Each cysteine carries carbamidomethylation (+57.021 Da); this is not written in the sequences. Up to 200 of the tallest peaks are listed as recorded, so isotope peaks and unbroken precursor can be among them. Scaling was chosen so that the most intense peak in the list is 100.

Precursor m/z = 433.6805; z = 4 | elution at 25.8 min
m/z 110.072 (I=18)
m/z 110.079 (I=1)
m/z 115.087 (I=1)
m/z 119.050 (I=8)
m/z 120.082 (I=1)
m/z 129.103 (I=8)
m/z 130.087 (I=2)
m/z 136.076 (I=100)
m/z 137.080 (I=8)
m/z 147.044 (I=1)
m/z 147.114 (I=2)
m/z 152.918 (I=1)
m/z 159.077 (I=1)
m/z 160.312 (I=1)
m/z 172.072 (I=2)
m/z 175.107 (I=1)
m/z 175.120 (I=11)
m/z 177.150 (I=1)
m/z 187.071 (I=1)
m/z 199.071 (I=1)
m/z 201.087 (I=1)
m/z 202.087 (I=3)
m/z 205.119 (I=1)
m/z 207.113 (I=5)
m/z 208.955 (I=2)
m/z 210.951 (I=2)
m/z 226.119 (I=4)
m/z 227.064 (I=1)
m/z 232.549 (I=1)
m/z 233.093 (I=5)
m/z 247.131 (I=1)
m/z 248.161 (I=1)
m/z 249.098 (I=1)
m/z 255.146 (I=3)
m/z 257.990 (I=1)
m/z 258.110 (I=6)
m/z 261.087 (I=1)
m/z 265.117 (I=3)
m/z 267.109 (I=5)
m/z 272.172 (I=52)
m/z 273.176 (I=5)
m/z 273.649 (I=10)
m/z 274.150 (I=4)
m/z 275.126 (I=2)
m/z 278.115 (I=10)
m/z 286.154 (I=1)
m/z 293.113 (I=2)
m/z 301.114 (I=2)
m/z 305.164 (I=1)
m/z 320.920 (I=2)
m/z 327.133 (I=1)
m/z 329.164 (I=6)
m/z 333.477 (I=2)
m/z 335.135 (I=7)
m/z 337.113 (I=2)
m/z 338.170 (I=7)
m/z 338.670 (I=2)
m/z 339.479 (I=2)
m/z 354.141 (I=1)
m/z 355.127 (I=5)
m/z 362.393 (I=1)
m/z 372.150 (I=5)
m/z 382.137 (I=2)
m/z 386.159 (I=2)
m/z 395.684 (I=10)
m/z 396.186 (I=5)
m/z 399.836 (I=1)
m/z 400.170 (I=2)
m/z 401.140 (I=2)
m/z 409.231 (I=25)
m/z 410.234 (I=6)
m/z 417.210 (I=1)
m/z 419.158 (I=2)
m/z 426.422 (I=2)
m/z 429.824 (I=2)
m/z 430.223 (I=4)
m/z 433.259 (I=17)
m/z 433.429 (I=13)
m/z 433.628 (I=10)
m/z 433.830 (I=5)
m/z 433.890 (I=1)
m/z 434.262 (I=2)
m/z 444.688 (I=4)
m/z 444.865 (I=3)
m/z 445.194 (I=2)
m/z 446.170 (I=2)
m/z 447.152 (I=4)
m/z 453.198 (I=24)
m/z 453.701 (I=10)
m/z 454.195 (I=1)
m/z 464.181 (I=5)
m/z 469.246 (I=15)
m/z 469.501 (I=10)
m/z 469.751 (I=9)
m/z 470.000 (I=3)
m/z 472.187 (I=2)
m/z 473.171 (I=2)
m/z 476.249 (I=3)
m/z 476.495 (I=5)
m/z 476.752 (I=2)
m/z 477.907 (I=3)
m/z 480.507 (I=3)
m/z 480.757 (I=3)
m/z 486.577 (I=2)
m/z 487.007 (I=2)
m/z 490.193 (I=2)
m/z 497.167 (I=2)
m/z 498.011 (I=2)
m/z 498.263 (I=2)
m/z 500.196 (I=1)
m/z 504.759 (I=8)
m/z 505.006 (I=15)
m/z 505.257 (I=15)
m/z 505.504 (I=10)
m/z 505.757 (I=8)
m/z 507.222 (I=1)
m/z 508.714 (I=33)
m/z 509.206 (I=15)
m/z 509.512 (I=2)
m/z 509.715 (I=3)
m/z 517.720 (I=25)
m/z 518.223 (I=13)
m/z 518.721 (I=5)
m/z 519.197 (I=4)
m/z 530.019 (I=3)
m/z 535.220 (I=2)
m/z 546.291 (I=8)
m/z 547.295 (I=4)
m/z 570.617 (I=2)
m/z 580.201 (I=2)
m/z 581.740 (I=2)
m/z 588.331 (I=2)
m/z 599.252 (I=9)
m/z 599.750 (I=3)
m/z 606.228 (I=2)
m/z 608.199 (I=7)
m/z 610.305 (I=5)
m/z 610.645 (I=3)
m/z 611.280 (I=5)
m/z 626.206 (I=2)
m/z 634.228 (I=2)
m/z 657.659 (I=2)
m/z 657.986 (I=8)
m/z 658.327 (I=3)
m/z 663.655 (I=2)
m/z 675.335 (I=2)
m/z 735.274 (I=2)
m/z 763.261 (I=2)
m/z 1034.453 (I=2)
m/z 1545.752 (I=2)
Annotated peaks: y(1) +R = 175.120; y(2) +P = 272.172; y(3) +H = 409.231; y(3)^2+ = 205.119; y(4) +H = 546.291; y(4)^2+ = 273.649; y(5) +E = 675.335; y(5)^2+ = 338.170; y(6)^2+ +D = 395.684; y(7)^2+ +D = 453.198; y(8)^2+ +E = 517.720; y(9)^2+ +Y = 599.252; y(9)^3+ = 399.836; b(2) +YN = 278.115; b(3) +G = 335.135; b(4) +E = 464.181; b(5) +A = 535.220; y(2)-NH3 = 255.146; y(5)-H2O^2+ = 329.164; y(7)-NH3^2+ = 444.688; y(8)-H2O^2+ = 508.714; y(8)-NH3^2+ = 509.206; b(2)-NH3 = 261.087; b(4)-H2O = 446.170; b(4)-NH3 = 447.152; a(5) = 507.222; int(GE-CO) = 159.077; int(NG) = 172.072; int(GE) = 187.071; int(EA) = 201.087; int(HH-CO) = 247.131; int(EH-H2O) = 249.098; int(GEA) = 258.110; int(YE-CO) = 265.117; int(EH) = 267.109; int(HH) = 275.126; int(YE) = 293.113; int(NGE) = 301.114; int(NGEA) = 372.150; int(DEH) = 382.137; int(DDEH) = 497.167; int(DEHH) = 519.197; immonium H = 110.072; immonium Y = 136.076; immonium Y iso1 = 137.080; y(2) iso1 = 273.176; y(4)^2+ iso1 = 274.150; y(5)^2+ iso1 = 338.670; y(6)^2+ iso1 = 396.186; y(9)^3+ iso1 = 400.170; y(3) iso1 = 410.234; y(7)-NH3^2+ iso1 = 445.194; y(7)^2+ iso1 = 453.701; y(8)^2+ iso1 = 518.223; y(8)^2+ iso2 = 518.721; y(4) iso1 = 547.295; y(9)^2+ iso1 = 599.750
Rank 1: YNGEAYEDDEHHPR - 99%
Mods: none
Theoretical neutral mass: 1730.6921 Da
Source protein: DnaJ homolog subfamily A member 1 (DNAJA1, P31689)
Precursor neutral mass: 1730.693 Da

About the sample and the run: Biological source: Homo sapiens. Precursors were fragmented using HCD.